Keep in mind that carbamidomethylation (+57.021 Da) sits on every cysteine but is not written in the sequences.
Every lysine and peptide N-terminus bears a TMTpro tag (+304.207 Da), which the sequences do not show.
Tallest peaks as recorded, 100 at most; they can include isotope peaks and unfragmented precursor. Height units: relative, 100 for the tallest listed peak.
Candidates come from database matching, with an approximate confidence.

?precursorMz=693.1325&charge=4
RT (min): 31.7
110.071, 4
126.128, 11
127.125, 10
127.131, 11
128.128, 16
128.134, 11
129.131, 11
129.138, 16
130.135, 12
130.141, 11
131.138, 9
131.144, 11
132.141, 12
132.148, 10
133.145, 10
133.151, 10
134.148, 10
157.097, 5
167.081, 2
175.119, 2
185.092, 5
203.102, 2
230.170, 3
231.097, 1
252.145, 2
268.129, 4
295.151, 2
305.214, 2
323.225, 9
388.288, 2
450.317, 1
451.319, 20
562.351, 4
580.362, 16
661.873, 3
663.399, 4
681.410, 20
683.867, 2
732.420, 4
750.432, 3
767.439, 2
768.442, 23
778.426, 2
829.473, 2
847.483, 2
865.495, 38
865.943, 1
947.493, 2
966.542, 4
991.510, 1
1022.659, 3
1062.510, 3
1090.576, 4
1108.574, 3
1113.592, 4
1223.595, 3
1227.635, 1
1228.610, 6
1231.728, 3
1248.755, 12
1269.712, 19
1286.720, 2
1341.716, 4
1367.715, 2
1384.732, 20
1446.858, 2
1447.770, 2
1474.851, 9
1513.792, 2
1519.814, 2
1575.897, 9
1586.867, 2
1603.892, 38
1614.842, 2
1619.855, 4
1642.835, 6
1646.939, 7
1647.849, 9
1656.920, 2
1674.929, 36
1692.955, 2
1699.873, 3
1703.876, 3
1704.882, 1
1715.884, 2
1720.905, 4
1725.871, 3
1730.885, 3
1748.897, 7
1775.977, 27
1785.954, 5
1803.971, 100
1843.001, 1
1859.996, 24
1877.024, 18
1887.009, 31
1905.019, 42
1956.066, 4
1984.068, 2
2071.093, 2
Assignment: KREPEPEEAETPSTEK, probability 99%
Theoretical neutral mass: 2768.5014 Da
Share of listed intensity explained: 77%
Bonds covered: 11 of 15
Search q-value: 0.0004
Neutral mass: 2768.501 Da
Order not fixed by the main ion series: K1-E3, P4-E5, P6-E7
Ions assigned: 451.32 -> y_1; 580.36 -> y_2; 681.41 -> y_3; 768.44 -> y_4; 865.50 -> y_5; 966.54 -> y_6; 1022.66 -> b_3; 1248.76 -> b_5; 1474.85 -> b_7; 1603.89 -> b_8; 1674.93 -> b_9; 1803.97 -> b_10; 1905.02 -> b_11; 562.35 -> y_2-H2O; 663.40 -> y_3-H2O; 750.43 -> y_4-H2O; 847.48 -> y_5-H2O; 1231.73 -> b_5-NH3; 1586.87 -> b_8-NH3; 1656.92 -> b_9-H2O; 1785.95 -> b_10-H2O; 1887.01 -> b_11-H2O; 1984.07 -> b_12-H2O; 2071.09 -> b_13-H2O; 1446.86 -> a_7; 1575.90 -> a_8; 1646.94 -> a_9; 1775.98 -> a_10; 1877.02 -> a_11; 157.10 -> internal-PS-CO; 167.08 -> internal-PS-H2O; 185.09 -> internal-PS; 203.10 -> internal-ET-CO; 231.10 -> internal-ET; 305.21 -> cleaved tag; 126.13 -> reporter ion; 127.13 -> reporter ion; 127.13 -> reporter ion; 128.13 -> reporter ion; 128.13 -> reporter ion; 129.13 -> reporter ion; 129.14 -> reporter ion; 130.14 -> reporter ion; 130.14 -> reporter ion; 131.14 -> reporter ion; 131.14 -> reporter ion; 132.14 -> reporter ion; 132.15 -> reporter ion; 133.15 -> reporter ion; 133.15 -> reporter ion; 134.15 -> reporter ion

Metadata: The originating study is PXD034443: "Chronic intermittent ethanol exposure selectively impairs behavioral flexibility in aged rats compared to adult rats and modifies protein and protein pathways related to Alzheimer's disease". Source species: Rattus norvegicus. The sample: material: hippocampus; time: young adult (8 weeks old at start); tmt mix: ethanol gavage and water gavage rats; fraction: 20. The proteins underwent trypsin digestion. What were the spectra measured on? Q Exactive HF.